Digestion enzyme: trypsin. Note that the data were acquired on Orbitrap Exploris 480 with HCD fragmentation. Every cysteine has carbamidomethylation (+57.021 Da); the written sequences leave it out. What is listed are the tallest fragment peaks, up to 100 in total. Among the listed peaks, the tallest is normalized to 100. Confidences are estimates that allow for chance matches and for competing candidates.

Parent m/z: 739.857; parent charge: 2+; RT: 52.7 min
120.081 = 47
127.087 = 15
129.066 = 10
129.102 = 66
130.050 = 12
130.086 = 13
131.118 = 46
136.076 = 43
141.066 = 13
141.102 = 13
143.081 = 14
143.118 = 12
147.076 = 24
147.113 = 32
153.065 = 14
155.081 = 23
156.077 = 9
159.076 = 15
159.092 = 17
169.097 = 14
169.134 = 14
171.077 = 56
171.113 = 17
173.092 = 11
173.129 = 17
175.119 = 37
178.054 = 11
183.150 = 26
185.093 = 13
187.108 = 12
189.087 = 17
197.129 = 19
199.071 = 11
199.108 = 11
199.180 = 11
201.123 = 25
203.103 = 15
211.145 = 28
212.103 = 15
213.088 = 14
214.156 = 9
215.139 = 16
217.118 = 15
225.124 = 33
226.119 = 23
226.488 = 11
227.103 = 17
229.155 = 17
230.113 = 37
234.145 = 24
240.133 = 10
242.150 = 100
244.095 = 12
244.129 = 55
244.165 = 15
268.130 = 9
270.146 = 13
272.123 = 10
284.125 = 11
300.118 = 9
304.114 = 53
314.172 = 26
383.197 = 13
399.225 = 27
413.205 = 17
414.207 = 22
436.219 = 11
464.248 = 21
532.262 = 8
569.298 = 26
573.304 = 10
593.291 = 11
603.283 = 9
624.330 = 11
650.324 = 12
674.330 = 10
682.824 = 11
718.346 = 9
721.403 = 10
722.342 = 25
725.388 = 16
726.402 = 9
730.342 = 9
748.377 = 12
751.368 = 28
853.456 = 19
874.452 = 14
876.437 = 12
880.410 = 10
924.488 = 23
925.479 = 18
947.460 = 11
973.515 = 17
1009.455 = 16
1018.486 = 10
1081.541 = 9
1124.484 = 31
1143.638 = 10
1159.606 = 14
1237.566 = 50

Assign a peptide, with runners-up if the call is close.
1) LQLDEETGEMVSK (confidence 0.99)

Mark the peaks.
129.102: y1-H2O
130.086: y1-NH3
147.113: y1
214.156: a2
217.118: y2-NH3
225.124: b2-NH3
234.145: y2
242.150: b2
593.291: y5
650.324: y6
751.368: y7
880.410: y8
1009.455: y9
1124.484: y10
1237.566: y11

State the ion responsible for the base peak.
The ion observed at m/z 242.150 is b2. It represents the first 2 residues (LQ), charge 1+.

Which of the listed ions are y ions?
y1, y2, y5, y6, y7, y8, y9, y10 and y11.